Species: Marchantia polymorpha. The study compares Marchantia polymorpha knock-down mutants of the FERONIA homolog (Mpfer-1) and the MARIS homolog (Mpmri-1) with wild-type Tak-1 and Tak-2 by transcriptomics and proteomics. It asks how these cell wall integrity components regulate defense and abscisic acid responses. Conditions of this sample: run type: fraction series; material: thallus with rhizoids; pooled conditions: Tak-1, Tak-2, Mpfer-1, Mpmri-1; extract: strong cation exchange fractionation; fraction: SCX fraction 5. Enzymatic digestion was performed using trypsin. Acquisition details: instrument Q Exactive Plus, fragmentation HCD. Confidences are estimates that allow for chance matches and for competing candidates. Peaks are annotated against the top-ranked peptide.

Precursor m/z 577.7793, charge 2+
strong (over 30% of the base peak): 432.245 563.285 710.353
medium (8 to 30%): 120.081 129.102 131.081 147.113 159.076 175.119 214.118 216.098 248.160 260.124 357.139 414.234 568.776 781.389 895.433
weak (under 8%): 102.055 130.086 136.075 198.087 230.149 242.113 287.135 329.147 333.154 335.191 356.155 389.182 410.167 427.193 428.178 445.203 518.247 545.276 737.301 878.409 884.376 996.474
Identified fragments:
y1 +K: 147.113
y2 +T: 248.160
y3 +S: 335.191
y4 +P: 432.245
y5 +M: 563.285
y6 +F: 710.353
y7 +A: 781.389
y8 +N: 895.433
y9 +T: 996.474
b2 +TG: 159.076
b3 +T: 260.124
b5 +NA: 445.203
y1-H2O: 129.102
y1-NH3: 130.086
y2-H2O: 230.149
y4-H2O: 414.234
y5-H2O: 545.276
y8-NH3: 878.409
y10-H2O²⁺: 518.247
b3-H2O: 242.113
b4-H2O: 356.155
b4-NH3: 357.139
b5-H2O: 427.193
b5-NH3: 428.178
a2: 131.081
parent-H2O²⁺: 568.776
TN-H2O internal: 198.087
TN internal: 216.098
TNA internal: 287.135
NAF internal: 333.154
imm. F: 120.081
Putative IDs: {"TGTNAFMPSTK": "99%"}
Mods: none
Calculated mass: 1153.5438 Da
Bond coverage: 9 of 10
Source protein: AIG1-type G domain-containing protein (AXG93_3296s1110, A0A176WM66)
Position in protein: 950-960
Order taken from the database: T1-G2